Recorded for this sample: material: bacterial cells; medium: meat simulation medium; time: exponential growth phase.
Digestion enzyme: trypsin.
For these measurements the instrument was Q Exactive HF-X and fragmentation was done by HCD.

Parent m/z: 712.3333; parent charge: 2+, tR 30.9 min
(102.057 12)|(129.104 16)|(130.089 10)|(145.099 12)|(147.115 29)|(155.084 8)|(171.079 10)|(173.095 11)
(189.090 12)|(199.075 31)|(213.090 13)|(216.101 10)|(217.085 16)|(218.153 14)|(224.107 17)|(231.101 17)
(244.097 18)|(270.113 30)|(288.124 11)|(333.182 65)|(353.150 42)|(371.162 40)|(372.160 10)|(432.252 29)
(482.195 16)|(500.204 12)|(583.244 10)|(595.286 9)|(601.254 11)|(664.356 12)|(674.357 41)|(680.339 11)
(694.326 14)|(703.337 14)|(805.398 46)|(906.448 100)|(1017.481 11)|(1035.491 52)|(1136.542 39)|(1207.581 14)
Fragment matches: {"y1 +K": 147.12, "y3 +GE": 333.18, "y4 +V": 432.25, "y6 +NQ": 674.36, "y7 +M": 805.40, "y8 +T": 906.45, "y9 +E": 1035.49, "y10 +T": 1136.54, "y11 +A": 1207.58, "b2 +ES": 217.09, "b3 +A": 288.12, "y1-H2O": 129.10, "y1-NH3": 130.09, "y9-H2O": 1017.48, "y11-H2O++": 595.29, "b2-H2O": 199.08, "b3-H2O": 270.11, "b4-H2O": 371.16, "b5-H2O": 500.20, "b6-H2O": 601.25, "a1": 102.06, "a2": 189.09, "int(AT-CO)": 145.10, "int(AT-H2O)": 155.08, "int(AT)": 173.10, "int(TE-H2O)": 213.09, "int(TE)": 231.10}
Sequence: ESATETMNQVGEK 0.99
Chemical formula: C56H94N16O25S
Mass error: +15.7 ppm
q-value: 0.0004